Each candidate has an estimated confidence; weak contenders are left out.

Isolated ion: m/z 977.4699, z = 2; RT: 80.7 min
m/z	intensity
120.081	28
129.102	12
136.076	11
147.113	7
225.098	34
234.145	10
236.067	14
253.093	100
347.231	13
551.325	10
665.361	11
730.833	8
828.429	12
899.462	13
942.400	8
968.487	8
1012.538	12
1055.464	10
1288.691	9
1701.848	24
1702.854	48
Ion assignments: b2 253.09, y15+i 1702.85, a2 225.10, imm(F) 120.08, y15 1701.85, y3 347.23, y8 899.46, y7 828.43, y1-18 129.10, y9 1012.54, y6 665.36, imm(Y) 136.08, y2 234.15, y5 551.33, b9 1055.46, y11 1288.69, b13^2 730.83, b8 942.40, y1 147.11
Match: DHPDSNYLLAYNGFLSK (confidence 0.99)
Modifications: none
Calculated mass: 1952.9268 Da
Mass error: -0.8 ppm
Bonds covered: 11 of 16
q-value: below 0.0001
Protein match: 6-phosphogluconolactonase (A0A3Q7FMP2)
Protein's organism: Solanum lycopersicum
Observed mass: 1952.925 Da

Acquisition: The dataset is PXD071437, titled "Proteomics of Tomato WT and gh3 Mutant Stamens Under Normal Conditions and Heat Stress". The sample analysed here came from Solanum lycopersicum. Proteomes of tomato Micro-Tom wild type and gh3 mutant stamens are compared. Stamens from 10 mm buds were sampled under normal conditions and after 5 days of heat stress. The design tests genotype and heat effects. Sample details: strain: Micro-Tom; material: stamens from 10 mm floral buds. Proteins were proteolysed with trypsin. Which instrument? Q Exactive.